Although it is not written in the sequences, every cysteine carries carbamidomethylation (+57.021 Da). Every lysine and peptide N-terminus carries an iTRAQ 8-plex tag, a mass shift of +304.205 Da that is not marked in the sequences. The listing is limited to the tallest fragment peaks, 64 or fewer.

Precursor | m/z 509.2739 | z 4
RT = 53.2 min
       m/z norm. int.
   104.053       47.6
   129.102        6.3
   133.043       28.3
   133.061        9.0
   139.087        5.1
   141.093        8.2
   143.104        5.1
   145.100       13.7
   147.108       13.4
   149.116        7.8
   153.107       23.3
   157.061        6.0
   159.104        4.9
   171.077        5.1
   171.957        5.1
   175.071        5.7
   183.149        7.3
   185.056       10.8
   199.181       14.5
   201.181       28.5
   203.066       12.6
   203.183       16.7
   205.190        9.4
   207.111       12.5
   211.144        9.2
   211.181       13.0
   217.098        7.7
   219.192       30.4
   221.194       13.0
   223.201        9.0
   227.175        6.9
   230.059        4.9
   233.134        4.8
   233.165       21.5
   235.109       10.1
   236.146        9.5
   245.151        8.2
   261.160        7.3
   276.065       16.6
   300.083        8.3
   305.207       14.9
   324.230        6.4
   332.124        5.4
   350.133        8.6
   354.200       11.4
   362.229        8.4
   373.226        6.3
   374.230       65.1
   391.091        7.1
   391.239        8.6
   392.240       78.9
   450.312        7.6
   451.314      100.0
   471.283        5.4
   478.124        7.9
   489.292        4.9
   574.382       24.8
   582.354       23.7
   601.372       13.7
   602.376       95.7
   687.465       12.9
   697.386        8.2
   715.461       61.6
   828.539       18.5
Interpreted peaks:
451.314	y1+
602.376	b3+
392.240	b1+
715.461	b4+
104.053	M immonium
133.043	C(cam) immonium
574.382	a3+
582.354	y2+
828.539	b5+
276.065	DC internal
305.207	whole tag
199.181	LI-CO internal
687.465	a4+
203.066	SD internal
185.056	SD-H2O internal
350.133	FSD internal
697.386	y3+
391.091	DCD internal
227.175	LI internal
175.071	SD-CO internal
471.283	b2-H2O+
332.124	FSD-H2O internal
489.292	b2+
Best candidate: SPLIIFSDCDMK [secure]
Elemental formula: C76[13C]14H148N20[15N]2O26S2 | Theoretical neutral mass: 2033.0787 Da | Mass error: -6.0 ppm | Share of listed intensity explained: 56% | Backbone bonds with an ion: 8 of 11 | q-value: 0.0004

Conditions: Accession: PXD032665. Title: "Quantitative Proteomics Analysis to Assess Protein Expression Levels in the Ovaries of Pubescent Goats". The sample was obtained from Capra hircus. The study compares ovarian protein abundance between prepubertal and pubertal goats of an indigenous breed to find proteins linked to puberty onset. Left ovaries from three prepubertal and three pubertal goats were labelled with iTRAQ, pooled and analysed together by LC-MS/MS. Sample details: strain: Anhui white goat; material: ovary; itraq mix: prepubertal and pubertal ovaries. Proteolysis: trypsin. Instrument: Q Exactive HF.